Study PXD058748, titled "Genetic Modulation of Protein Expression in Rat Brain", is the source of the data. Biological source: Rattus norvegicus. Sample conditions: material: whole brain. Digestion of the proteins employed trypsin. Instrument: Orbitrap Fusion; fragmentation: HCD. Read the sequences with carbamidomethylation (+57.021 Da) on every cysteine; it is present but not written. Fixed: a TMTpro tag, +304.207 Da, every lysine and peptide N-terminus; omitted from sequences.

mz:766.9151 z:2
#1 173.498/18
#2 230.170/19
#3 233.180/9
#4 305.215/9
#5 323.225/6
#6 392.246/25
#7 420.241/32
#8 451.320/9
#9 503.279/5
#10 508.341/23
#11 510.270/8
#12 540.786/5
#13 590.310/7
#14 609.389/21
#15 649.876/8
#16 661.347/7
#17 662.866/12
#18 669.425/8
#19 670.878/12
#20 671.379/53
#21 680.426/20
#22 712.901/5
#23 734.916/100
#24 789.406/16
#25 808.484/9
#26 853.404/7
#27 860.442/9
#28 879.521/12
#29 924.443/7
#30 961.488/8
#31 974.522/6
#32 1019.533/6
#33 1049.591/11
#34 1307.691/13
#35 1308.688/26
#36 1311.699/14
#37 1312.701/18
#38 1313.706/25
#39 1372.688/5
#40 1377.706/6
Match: DM(+15.99)SAQATGK (very strong)
Elemental formula: C51[13C]14H111N13[15N]4O22S
Monoisotopic mass: 1531.8161 Da
Explained intensity: 54%
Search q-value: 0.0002
Protein: Alanine--tRNA ligase, cytoplasmic (Aars1, P50475)
Position in protein: 935-943
Neutral mass: 1531.816 Da
Stretches of unproven order: M2-S3
Explained peaks: 305.22 (whole tag), 392.25 (a1), 420.24 (b1), 451.32 (y1), 503.28 (b2-CH4SO), 508.34 (y2), 590.31 (b3-CH4SO), 609.39 (y3), 661.35 (b4-CH4SO), 680.43 (y4), 734.92 (prec-CH4SO²⁺), 789.41 (b5-CH4SO), 808.48 (y5), 853.40 (b5), 860.44 (b6-CH4SO), 879.52 (y6), 924.44 (b6), 961.49 (b7-CH4SO), 1049.59 (y8-CH4SO)